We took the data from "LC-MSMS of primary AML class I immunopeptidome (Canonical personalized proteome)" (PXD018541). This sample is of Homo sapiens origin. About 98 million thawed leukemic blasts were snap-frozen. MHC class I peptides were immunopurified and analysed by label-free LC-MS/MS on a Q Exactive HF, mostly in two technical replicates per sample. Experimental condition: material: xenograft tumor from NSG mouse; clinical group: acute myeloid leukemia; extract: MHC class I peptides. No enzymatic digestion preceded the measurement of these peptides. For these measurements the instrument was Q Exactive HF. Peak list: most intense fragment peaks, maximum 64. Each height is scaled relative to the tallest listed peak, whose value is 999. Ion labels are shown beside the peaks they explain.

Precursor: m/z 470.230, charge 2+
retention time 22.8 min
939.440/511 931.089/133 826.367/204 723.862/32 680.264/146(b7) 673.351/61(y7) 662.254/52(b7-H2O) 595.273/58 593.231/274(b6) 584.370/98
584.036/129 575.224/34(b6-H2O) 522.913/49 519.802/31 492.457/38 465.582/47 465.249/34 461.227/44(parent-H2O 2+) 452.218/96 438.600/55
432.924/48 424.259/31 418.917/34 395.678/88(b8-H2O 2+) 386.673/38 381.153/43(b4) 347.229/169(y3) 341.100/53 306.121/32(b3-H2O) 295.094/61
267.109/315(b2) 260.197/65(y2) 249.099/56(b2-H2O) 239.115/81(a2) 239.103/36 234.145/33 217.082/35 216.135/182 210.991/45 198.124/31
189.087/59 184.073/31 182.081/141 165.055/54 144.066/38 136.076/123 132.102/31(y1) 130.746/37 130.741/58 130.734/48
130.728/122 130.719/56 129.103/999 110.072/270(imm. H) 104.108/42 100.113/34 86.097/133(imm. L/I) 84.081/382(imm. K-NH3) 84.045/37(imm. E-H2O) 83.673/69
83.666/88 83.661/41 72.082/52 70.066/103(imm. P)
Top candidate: HEGGPDSKL
Match confidence: confident
Elemental formula: C39H62N12O15
Theoretical neutral mass: 938.4458 Da
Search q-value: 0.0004
From protein: GON-4-like protein (GON4L, Q3T8J9)
Residues: 1855-1863
Order not shown by the fragments: H1-E2, P5-D6